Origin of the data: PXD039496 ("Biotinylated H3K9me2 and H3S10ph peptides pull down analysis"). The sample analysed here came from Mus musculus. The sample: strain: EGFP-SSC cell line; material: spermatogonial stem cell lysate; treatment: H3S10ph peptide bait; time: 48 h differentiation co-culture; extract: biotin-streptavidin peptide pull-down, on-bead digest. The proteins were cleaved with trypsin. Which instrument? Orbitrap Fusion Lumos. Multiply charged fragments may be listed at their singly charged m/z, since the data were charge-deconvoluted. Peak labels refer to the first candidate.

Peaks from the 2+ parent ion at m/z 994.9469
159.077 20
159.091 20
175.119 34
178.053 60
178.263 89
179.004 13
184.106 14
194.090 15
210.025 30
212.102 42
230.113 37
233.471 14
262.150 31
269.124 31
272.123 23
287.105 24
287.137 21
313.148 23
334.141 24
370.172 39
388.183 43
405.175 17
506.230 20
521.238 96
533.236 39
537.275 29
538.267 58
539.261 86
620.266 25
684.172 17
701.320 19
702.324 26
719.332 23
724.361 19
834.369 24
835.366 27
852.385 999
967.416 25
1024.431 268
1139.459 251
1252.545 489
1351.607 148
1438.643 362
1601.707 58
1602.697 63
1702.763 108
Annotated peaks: 175.119: y1+ +R | 262.150: y2+ +S | 539.261: y4+ +NY | 852.385: y7+ +PSE | 967.416: y8+ +D | 1024.431: y9+ +G | 1139.459: y10+ +D | 1252.545: y11+ +L | 1351.607: y12+ +V | 1438.643: y13+ +S | 1601.707: y14+ +Y | 1702.763: y15+ +T | 159.077: b2+ +GT | 287.137: b3+ +Q | 388.183: b4+ +T | 834.369: y7-H2O+ | 835.366: y7-NH3+ | 269.124: b3-H2O+ | 370.172: b4-H2O+ | 533.236: b5-H2O+ | 620.266: b6-H2O+ | 719.332: b7-H2O+ | 212.102: TQ-H2O internal | 230.113: TQ internal | 1602.697: y14+ M+1
Sequence: GTQTYSVLDGDPSENYSR
Confidence: very strong, 99%
Lower-ranked matches: nothing close
Modifications: none
Calculated monoisotopic mass: 1987.8759 Da
Matched intensity: 83%
Bonds covered: 13 of 17
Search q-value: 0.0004
Precursor neutral mass: 1987.879 Da
Order not shown by the fragments: G1-T2, P12-E14, N15-Y16